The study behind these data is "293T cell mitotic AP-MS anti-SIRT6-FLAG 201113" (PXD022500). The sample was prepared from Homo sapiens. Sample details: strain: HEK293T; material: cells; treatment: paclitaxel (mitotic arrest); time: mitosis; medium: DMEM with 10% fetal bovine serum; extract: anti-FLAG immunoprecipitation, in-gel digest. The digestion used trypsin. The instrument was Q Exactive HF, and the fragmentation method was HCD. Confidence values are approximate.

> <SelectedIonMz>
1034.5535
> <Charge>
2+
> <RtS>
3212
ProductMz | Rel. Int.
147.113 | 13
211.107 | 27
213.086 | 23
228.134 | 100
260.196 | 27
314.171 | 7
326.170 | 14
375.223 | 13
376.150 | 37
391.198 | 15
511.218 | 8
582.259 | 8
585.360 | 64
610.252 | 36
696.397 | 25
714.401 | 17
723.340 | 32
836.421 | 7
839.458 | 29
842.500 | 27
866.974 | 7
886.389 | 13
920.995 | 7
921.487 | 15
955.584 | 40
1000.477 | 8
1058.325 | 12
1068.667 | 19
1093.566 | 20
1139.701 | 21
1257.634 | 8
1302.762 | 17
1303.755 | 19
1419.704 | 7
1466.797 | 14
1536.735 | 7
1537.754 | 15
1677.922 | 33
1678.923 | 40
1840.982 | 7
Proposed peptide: VQYPDYYAIIKEPIDLK
Assignment confidence: very strong
Elemental formula: C99H150N20O28 | Calculated mass: 2067.0928 Da | Error: -0.2 ppm | Bond coverage: 12 of 16
Interpreted peaks: 147.113 (y1); 211.107 (b2-NH3); 213.086 (int(PD)); 228.134 (b2); 260.196 (y2); 326.170 (int(PID)); 375.223 (y3); 376.150 (int(YPD)); 391.198 (b3); 585.360 (y5); 610.252 (int(PDYYA)); 696.397 (y6-H2O); 714.401 (y6); 723.340 (int(PDYYAI)); 839.458 (y14++); 842.500 (y7); 920.995 (y15++); 955.584 (y8); 1068.667 (y9); 1139.701 (y10); 1302.762 (y11); 1303.755 (y11 13C); 1677.922 (y14); 1678.923 (y14 13C); 1840.982 (y15)